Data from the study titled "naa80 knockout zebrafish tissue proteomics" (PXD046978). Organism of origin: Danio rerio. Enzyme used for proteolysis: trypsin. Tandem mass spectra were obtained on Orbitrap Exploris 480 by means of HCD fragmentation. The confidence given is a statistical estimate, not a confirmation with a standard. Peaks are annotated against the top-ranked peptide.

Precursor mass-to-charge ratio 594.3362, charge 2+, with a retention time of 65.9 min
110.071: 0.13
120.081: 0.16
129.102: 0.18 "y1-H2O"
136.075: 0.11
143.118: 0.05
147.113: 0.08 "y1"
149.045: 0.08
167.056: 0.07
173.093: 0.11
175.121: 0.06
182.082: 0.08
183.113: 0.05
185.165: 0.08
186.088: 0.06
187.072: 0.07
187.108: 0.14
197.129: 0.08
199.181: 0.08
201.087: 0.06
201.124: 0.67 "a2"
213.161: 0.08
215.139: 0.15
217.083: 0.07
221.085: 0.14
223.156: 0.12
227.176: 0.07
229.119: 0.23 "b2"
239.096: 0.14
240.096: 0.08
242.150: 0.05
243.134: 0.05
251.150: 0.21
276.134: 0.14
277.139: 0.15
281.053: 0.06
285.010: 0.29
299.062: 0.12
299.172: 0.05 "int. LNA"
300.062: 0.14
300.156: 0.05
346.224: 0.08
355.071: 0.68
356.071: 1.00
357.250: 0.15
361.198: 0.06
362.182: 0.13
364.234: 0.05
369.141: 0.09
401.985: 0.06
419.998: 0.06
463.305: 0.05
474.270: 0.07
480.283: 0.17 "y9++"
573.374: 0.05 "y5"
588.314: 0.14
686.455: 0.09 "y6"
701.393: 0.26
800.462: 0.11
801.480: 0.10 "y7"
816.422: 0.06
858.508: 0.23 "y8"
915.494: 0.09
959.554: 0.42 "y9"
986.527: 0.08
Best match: DLTGDLNALKK
ID confidence: confident, 99%
Chemical formula: C51H90N14O18
Calculated monoisotopic mass: 1186.6558 Da
Matched intensity: 25%
Backbone bonds with an ion: 6 of 10
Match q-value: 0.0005
Source protein: Rho GDP dissociation inhibitor (GDI) gamma (arhgdig, Q7SZQ6)
Residues the ladder does not order: D1-L2, N7-K10